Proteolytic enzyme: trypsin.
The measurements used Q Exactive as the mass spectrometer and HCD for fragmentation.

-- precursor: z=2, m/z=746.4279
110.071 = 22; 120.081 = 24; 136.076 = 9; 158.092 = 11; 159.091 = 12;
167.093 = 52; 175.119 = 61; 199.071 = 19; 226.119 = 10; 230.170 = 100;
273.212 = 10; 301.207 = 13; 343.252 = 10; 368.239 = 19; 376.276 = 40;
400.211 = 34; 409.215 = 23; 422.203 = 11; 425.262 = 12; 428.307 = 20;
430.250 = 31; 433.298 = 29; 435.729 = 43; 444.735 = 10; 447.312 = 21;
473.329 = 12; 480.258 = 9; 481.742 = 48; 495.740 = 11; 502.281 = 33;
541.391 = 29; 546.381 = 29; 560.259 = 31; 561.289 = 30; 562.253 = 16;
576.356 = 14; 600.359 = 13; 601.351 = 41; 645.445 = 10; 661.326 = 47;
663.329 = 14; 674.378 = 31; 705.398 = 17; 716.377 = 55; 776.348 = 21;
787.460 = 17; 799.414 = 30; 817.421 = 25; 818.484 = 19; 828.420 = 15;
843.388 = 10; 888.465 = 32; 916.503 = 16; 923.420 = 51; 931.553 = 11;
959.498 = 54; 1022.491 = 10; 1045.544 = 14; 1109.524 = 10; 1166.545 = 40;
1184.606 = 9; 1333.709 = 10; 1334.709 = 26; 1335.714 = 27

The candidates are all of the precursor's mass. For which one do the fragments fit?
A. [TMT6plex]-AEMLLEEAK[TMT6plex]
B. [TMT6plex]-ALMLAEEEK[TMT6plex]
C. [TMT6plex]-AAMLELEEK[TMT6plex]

[TMT6plex]-AEMLLEEAK[TMT6plex], candidate A. Matched b and y fragment ions: 12 for A, 2 for B and 2 for C.

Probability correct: 99%
What each peak is:
ion	m/z
y1	376.28
y2	447.31
y3	576.36
y4	705.40
y5	818.48
b1	301.21
b2	430.25
b3	561.29
b4	674.38
b5	787.46
b6	916.50
b7	1045.54
a1	273.21
cleaved tag	230.17